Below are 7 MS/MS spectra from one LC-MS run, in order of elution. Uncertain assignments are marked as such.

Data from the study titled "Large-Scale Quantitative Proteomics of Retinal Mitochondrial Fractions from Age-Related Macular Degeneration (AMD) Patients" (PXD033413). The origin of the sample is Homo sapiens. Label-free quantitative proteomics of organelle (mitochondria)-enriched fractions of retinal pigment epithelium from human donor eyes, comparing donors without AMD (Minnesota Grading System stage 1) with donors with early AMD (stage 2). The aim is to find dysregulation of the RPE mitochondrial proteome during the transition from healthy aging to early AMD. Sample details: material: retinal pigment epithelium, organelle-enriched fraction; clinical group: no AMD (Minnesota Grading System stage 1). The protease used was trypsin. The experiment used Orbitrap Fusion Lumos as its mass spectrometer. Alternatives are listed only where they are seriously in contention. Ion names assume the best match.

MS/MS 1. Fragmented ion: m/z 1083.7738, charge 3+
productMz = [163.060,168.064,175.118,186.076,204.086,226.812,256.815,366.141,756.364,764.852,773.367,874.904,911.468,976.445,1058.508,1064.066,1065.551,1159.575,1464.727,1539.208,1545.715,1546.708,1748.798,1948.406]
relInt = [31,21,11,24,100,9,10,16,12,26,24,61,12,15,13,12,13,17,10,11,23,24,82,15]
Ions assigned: oxonium HexNAc-2H2O (168.064), y1 (175.118), oxonium HexNAc-H2O (186.076), oxonium HexNAc (204.086), oxonium HexHexNAc (366.141), Y0++ (773.367), Y1++ (874.904), y7 (911.468), Y2++ (976.445), y8 (1058.508), y9 (1159.575), Y0 (1545.715), Y0 13C (1546.708), Y1 (1748.798)
Best candidate: NAN[+1702.5813]STFEELEHVR at M+1 0.90
Bonds covered: 4 of 12 | From protein: Retinal-specific phospholipid-transporting ATPase ABCA4 (ABCA4, P78363) | Precursor neutral mass: 3248.300 Da (M+1 peak)

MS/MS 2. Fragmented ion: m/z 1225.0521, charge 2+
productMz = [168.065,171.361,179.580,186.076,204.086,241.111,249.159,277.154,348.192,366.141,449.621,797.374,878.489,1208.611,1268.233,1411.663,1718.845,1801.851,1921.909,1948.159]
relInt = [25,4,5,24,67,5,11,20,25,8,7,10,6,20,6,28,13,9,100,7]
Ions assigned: oxonium HexNAc-2H2O (168.065), oxonium HexNAc-H2O (186.076), oxonium HexNAc (204.086), a2 (249.159), b2 (277.154), b3 (348.192), oxonium HexHexNAc (366.141), y7 (797.374), y11 (1208.611), Y0 (1718.845), Y1 (1921.909)
Best candidate: IYAYPSN[+730.2644]ITSETGFR 0.90
Bonds covered: 4 of 14 | From protein: Transmembrane protein 192 (TMEM192, Q8IY95) | Precursor neutral mass: 2448.090 Da

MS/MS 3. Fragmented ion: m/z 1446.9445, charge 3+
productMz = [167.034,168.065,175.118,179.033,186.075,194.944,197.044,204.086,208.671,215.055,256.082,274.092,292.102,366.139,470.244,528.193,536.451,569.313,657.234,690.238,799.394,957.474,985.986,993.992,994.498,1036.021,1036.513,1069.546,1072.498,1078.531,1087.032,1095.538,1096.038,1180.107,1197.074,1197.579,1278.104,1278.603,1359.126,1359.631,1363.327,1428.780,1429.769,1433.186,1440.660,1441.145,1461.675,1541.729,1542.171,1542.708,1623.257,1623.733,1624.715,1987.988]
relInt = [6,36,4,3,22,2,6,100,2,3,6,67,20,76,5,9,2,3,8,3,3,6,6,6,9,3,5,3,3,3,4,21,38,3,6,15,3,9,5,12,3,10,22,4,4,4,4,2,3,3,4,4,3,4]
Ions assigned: oxonium HexNAc-2H2O (168.065), y1 (175.118), oxonium HexNAc-H2O (186.075), oxonium HexNAc (204.086), oxonium NeuAc-H2O (274.092), oxonium NeuAc (292.102), oxonium HexHexNAc (366.139), y4 (470.244), oxonium Hex2HexNAc (528.193), y5 (569.313), oxonium HexHexNAcNeuAc (657.234), y7 (799.394), y9 (957.474), Y0++ (993.992), Y0++ 13C (994.498), y10 (1072.498), Y1++ (1095.538), Y1++ 13C (1096.038), Y2++ (1197.074), Y2++ 13C (1197.579), Y3++ (1278.104), Y3++ 13C (1278.603), Y4++ (1359.126), Y4++ 13C (1359.631)
Best candidate: ILLTC[+57.0215]SLNDSATEVTGHR with an N-glycan of about 2352 Da, composition not settled 0.90
Precursor neutral mass: 4337.812 Da

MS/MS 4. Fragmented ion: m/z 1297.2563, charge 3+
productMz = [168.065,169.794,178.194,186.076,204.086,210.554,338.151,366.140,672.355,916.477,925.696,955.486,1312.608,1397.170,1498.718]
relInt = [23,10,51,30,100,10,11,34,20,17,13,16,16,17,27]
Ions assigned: nothing assigned
Best candidate: none found
Precursor neutral mass: 3888.747 Da

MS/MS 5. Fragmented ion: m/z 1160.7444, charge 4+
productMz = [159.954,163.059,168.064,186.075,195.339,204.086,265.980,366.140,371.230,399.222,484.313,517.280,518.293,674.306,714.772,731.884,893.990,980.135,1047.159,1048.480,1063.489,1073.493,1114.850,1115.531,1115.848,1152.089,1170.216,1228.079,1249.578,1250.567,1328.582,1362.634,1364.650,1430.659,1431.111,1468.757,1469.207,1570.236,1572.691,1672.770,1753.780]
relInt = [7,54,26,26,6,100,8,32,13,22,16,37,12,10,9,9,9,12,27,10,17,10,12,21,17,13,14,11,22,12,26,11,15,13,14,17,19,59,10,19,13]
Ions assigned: oxonium HexNAc-2H2O (168.064), oxonium HexNAc-H2O (186.075), oxonium HexNAc (204.086), oxonium HexHexNAc (366.140), b3 (371.230), b4 (484.313), y4 (517.280), Y1+++ (1047.159), y8 (1063.489), Y2+++ (1114.850), y9 (1249.578), b21-NH3++ (1250.567), y10 (1362.634), Y1++ (1570.236)
Best candidate: LKELPGVC[+57.0215]N[+1702.5813]ETMMALWEEC[+57.0215]KPC[+57.0215]LK at M+1 0.90
Bonds covered: 6 of 23 | From protein: Clusterin (CLU, P10909) | Precursor neutral mass: 4638.948 Da (M+1 peak)

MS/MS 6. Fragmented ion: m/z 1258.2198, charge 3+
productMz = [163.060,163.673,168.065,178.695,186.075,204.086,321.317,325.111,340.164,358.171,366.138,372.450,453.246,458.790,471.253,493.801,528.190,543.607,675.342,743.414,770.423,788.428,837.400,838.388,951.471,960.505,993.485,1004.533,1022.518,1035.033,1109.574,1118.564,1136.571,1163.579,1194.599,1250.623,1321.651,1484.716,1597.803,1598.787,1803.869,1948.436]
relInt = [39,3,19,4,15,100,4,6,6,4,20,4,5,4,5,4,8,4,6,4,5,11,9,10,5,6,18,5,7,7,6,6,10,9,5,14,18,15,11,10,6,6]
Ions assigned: oxonium HexNAc-2H2O (168.065), oxonium HexNAc-H2O (186.075), oxonium HexNAc (204.086), b4-H2O (340.164), b4 (358.171), oxonium HexHexNAc (366.138), b5-H2O (453.246), b5 (471.253), oxonium Hex2HexNAc (528.190), b7 (675.342), b8-H2O (770.423), b8 (788.428), y10 (960.505), b10-H2O (1004.533), b10 (1022.518), Y0++ (1035.033), b11 (1109.574), y12 (1118.564), Y1++ (1136.571), y16 (1598.787)
Best candidate: GQTALGFLYASGLGVN[+1702.5813]SSQAK at M+1 0.90
Bonds covered: 7 of 20 | From protein: Protein sel-1 homolog 1 (SEL1L, Q9UBV2) | Precursor neutral mass: 3771.638 Da (M+1 peak)

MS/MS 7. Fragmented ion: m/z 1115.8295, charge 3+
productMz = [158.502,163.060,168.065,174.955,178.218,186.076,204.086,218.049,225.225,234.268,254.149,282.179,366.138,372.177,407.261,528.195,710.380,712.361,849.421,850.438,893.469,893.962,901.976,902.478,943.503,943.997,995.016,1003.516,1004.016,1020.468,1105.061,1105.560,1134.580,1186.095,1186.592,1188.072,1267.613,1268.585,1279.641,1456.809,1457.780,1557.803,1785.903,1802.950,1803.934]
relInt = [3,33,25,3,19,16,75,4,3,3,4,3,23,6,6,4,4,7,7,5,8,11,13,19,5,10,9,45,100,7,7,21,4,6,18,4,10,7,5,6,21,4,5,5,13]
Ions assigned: oxonium HexNAc-2H2O (168.065), oxonium HexNAc-H2O (186.076), oxonium HexNAc (204.086), b3-H2O (254.149), oxonium HexHexNAc (366.138), y3 (407.261), oxonium Hex2HexNAc (528.195), b7-NH3 (710.380), y6 (712.361), y7 (849.421), Y0++ (901.976), Y0++ 13C (902.478), Y1++ (1003.516), Y1++ 13C (1004.016), Y2++ (1105.061), Y2++ 13C (1105.560), Y3++ (1186.095), Y3++ 13C (1186.592), Y0 (1802.950)
Best candidate: LSALDNLLN[+1540.5285]HSSMFLK at M+2 0.90
Bonds covered: 3 of 15 | From protein: Hypoxia up-regulated protein 1 (HYOU1, Q9Y4L1) | Precursor neutral mass: 3344.467 Da (M+2 peak)